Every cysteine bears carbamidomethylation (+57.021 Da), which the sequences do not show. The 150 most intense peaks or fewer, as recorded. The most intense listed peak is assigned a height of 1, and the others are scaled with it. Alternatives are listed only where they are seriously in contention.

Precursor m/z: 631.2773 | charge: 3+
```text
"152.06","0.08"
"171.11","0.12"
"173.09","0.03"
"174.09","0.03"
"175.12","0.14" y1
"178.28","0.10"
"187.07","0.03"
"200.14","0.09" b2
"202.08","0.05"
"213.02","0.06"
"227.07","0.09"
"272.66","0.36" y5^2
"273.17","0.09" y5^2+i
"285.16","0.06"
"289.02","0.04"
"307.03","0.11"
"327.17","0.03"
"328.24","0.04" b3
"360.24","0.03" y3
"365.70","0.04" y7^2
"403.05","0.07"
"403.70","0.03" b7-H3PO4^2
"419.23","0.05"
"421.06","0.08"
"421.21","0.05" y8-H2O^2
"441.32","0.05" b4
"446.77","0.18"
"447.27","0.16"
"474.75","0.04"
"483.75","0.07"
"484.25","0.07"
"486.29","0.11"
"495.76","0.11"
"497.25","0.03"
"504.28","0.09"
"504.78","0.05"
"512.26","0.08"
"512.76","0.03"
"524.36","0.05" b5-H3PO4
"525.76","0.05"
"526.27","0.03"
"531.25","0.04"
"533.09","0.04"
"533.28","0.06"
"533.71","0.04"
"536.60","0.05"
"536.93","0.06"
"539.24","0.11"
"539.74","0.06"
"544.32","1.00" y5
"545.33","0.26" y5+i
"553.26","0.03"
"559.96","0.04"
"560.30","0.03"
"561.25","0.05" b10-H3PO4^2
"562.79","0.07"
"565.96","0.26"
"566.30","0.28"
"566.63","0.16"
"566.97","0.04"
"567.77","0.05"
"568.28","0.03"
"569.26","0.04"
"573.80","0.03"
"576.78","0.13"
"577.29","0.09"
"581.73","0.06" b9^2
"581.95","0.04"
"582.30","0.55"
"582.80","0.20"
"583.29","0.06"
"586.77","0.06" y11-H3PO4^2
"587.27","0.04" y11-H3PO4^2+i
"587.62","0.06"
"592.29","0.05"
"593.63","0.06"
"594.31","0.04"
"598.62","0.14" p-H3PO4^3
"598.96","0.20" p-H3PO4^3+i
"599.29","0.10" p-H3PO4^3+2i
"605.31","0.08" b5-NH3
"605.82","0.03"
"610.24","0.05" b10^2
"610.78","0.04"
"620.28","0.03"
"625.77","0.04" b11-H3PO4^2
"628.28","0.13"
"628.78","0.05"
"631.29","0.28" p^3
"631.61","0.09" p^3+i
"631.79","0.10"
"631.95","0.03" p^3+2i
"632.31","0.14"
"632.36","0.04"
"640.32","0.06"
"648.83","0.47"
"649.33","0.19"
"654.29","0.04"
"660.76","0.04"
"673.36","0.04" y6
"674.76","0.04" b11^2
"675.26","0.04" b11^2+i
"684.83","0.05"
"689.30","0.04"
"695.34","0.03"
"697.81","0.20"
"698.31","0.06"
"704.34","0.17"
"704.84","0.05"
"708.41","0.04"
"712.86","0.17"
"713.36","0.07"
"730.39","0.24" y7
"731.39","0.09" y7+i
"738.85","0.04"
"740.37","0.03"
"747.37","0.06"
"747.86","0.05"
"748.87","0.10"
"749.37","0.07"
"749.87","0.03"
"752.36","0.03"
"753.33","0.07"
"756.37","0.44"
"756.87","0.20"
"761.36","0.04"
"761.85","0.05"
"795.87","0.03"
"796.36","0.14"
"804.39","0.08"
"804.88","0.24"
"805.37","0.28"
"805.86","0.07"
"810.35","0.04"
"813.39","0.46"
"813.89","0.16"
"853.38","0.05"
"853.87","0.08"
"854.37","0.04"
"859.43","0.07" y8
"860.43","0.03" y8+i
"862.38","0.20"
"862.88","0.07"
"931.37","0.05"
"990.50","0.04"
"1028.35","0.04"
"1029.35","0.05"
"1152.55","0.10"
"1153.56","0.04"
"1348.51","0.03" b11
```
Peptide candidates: {"AKKLT[+79.9663]S[+79.9663]DEEGEPSGKR": 0.99}
Modified residues: phosphorylation on T5 and phosphorylation on S6
Elemental formula: C71H124N22O34P2
Explained intensity: 28%
Order taken from the database: A1-K2, T5-E8, P12-S13, G14-K15

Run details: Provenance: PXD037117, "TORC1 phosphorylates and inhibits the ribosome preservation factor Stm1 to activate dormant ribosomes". Organisms in this study: Saccharomyces cerevisiae and Homo sapiens. Recorded for this sample: extract: phosphopeptides (Fe(III)-IMAC enrichment). What were the spectra measured on? Orbitrap Fusion Lumos.